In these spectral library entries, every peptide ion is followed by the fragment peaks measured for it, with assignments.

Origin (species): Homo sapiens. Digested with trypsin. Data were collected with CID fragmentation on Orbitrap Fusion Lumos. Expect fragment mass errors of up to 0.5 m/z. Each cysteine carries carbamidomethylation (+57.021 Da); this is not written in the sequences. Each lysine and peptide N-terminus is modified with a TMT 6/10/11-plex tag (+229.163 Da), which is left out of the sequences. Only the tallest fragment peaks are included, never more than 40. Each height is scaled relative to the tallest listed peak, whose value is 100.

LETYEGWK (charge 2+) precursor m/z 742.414
m/z:230.22; y:41
m/z:343.27; y:30; ann:b1
m/z:376.31; y:56; ann:y1
m/z:444.32; y:16; ann:a2
m/z:472.38; y:63; ann:b2
m/z:473.37; y:28
m/z:562.38; y:23; ann:y2
m/z:573.35; y:24; ann:b3
m/z:574.33; y:19
m/z:619.46; y:86; ann:y3
m/z:620.42; y:62
m/z:664.22; y:16
m/z:709.60; y:23
m/z:710.93; y:56
m/z:719.60; y:17
m/z:720.82; y:49
m/z:725.02; y:24
m/z:726.25; y:19
m/z:730.60; y:16
m/z:731.62; y:33
m/z:734.03; y:100
m/z:749.38; y:17
m/z:865.46; y:56; ann:b5
m/z:866.52; y:71
m/z:911.52; y:27; ann:y5
m/z:912.58; y:42
m/z:922.54; y:17; ann:b6
m/z:923.53; y:20
m/z:1012.61; y:27; ann:y6
m/z:1013.57; y:80
m/z:1081.61; y:20
m/z:1109.61; y:35
m/z:1141.69; y:26; ann:y7
m/z:1142.68; y:88
m/z:1255.73; y:46
m/z:1326.79; y:95
m/z:1327.78; y:90
m/z:1328.72; y:42
m/z:1329.77; y:76
m/z:1330.75; y:52
Match confidence: very high, 99%

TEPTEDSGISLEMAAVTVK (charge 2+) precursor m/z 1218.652
m/z:376.29; y:21; ann:y1
m/z:460.26; y:33; ann:b2
m/z:576.37; y:50; ann:y3
m/z:577.41; y:15; ann:y3+i
m/z:675.48; y:20; ann:y4
m/z:746.53; y:23; ann:y5
m/z:787.38; y:15; ann:b5
m/z:817.51; y:12; ann:y6
m/z:902.44; y:89; ann:b6
m/z:903.44; y:59; ann:b6+i
m/z:948.60; y:22; ann:y7
m/z:949.59; y:21
m/z:989.46; y:13; ann:b7
m/z:1046.51; y:16; ann:b8
m/z:1077.61; y:18; ann:y8
m/z:1078.59; y:15; ann:y8+i
m/z:1159.56; y:43; ann:b9
m/z:1160.56; y:37; ann:b9+i
m/z:1197.18; y:18
m/z:1201.16; y:18
m/z:1277.72; y:36; ann:y10
m/z:1278.72; y:42
m/z:1360.68; y:16
m/z:1447.80; y:13; ann:y12
m/z:1448.84; y:14; ann:y12+i
m/z:1488.70; y:23; ann:b12
m/z:1489.69; y:27
m/z:1534.82; y:59; ann:y13
m/z:1535.89; y:100
m/z:1620.75; y:17
m/z:1649.85; y:14; ann:y14
m/z:1650.86; y:25
m/z:1690.73; y:19; ann:b14
m/z:1691.78; y:34
m/z:1761.83; y:17; ann:b15
m/z:1762.78; y:40
m/z:1860.89; y:18; ann:b16
m/z:1861.85; y:61
m/z:1976.90; y:14; ann:y17
m/z:1977.99; y:69
Match confidence: very high, 99%